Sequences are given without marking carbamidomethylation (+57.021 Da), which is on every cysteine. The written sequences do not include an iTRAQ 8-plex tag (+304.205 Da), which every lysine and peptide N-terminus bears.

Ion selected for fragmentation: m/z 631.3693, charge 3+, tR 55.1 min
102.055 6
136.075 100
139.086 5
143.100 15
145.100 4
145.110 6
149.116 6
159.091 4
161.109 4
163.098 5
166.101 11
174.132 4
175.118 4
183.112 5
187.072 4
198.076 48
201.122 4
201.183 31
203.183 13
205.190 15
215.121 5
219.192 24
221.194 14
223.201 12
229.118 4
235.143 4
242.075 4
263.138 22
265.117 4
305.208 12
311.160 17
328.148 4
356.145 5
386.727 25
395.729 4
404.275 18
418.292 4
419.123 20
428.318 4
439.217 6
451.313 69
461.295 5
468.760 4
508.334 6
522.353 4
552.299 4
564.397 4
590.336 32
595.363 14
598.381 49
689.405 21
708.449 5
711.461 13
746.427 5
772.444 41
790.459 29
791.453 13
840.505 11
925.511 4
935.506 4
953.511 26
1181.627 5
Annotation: 451.313 y1 +K, 598.381 y2 +F, 711.461 y3 +L, 840.505 y4 +E, 404.275 b1 +V, 461.295 b2 +G, 590.336 b3 +E, 689.405 b4 +V, 790.459 b5 +T, 953.511 b6 +Y, 1181.627 b8 +VE, 772.444 b5-H2O, 935.506 b6-H2O, 925.511 a6, 183.112 internal VT-H2O, 201.122 internal VT, 235.143 internal YV-CO, 263.138 internal YV, 265.117 internal TY, 102.055 imm(E), 136.075 imm(Y), 305.208 intact tag
Candidate peptides:
1) VGEVTYVELFK, high
Mods: only the fixed ones
Chemical formula: C75[13C]14H142N18[15N]2O24
Monoisotopic mass: 1891.0916 Da
Share of listed intensity explained: 55%
Measured neutral mass: 1891.086 Da

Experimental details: The proteins underwent trypsin digestion. Tandem mass spectra were obtained on Q Exactive.